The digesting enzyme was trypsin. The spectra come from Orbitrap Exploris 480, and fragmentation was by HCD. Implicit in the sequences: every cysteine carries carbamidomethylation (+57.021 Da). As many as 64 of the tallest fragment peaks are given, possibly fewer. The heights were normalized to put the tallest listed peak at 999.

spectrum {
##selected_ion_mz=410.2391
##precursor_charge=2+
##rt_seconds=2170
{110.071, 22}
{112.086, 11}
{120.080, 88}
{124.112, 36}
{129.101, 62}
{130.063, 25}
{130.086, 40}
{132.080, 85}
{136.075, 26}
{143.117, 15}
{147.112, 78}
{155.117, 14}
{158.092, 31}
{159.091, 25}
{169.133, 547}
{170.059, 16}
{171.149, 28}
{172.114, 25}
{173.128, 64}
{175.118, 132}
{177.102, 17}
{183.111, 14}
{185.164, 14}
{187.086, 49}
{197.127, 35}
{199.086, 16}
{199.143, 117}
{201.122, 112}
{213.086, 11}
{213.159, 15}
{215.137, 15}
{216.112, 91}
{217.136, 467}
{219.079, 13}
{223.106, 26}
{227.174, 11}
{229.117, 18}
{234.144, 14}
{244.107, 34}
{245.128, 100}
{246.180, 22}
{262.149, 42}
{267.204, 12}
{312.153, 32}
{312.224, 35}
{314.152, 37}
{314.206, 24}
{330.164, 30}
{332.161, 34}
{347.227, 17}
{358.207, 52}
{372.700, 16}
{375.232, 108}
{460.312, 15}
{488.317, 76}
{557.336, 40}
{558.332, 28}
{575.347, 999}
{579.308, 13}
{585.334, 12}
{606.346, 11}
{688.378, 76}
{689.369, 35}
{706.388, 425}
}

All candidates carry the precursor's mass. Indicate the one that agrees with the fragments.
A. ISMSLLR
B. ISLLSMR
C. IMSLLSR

C, sequence IMSLLSR. Matched b and y fragment ions: 5 for A, 4 for B and 9 for C.

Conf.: 99%
Peaks accounted for: immonium R-NH3 112.09; y1-NH3+ 158.09; internal SL-CO 173.13; y1+ 175.12; internal SL-H2O 183.11; internal SL 201.12; a2+ 217.14; internal MS 219.08; internal LL 227.17; b2+ 245.13; y2+ 262.15; b3-H2O+ 314.15; internal SLL 314.21; b3+ 332.16; y3-NH3+ 358.21; y3+ 375.23; y4+ 488.32; y5-H2O+ 557.34; b5+ 558.33; y5+ 575.35; y6-H2O+ 688.38; y6+ 706.39